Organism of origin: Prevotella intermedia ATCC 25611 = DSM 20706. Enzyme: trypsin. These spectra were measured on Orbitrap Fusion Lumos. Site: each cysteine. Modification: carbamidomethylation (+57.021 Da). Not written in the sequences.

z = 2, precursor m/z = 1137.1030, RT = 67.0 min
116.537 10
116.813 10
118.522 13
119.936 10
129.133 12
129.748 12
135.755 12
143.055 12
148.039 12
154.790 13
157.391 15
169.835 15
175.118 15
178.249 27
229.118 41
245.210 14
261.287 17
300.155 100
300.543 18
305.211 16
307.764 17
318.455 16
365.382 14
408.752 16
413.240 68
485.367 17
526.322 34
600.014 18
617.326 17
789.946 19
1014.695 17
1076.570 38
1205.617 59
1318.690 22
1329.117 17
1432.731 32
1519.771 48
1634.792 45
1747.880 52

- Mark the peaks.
  175.118 (y(1)) | 617.326 (y(5)) | 1076.570 (y(9)) | 1205.617 (y(10)) | 1318.690 (y(11)) | 1432.731 (y(12)) | 1519.771 (y(13)) | 1634.792 (y(14)) | 1747.880 (y(15)) | 229.118 (b(2)) | 300.155 (b(3)) | 413.240 (b(4)) | 526.322 (b(5))

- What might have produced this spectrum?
  - DLALLLDSNIEFAQIEEIAR: 0.99